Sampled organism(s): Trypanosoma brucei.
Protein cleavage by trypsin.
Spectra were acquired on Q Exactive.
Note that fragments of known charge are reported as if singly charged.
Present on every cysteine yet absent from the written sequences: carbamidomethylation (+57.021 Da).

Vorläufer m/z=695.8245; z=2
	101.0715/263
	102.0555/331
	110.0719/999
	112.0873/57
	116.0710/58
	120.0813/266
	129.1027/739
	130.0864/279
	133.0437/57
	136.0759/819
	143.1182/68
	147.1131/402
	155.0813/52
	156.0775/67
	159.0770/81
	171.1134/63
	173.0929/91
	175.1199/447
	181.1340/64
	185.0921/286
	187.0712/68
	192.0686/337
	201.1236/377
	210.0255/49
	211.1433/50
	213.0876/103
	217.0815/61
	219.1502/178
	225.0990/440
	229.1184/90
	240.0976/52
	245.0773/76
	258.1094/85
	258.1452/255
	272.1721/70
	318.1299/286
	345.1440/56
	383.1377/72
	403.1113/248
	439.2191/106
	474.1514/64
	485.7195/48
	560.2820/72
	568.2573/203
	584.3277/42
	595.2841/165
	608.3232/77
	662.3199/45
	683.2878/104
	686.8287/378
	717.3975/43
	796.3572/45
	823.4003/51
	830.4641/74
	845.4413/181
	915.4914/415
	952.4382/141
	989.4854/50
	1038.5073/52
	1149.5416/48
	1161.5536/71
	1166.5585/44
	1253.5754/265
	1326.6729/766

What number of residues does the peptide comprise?
11 residues long.

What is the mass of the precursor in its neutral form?
Result 1389.634 Da; calc: (m/z − 1.00728) × 2.

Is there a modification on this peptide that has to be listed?
The answer is no.

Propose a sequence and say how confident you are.
HSQEIIDEYEK, high, 99%

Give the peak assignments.
imm(H)	110.07
imm(Y)	136.08
y1-H2O	129.10
b2	225.10
y1	147.11
precursor-H2O++	686.83
imm(E)	102.06
y1-NH3	130.09
y10	1253.58
imm(Q)	101.07
y2-H2O	258.15
y4	568.26
b5	595.28
b8	952.44
y3	439.22
y5	683.29
y8	1038.51
b7	823.40
y9-NH3	1149.54
y9	1166.56

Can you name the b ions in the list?
b2, b5, b7 and b8.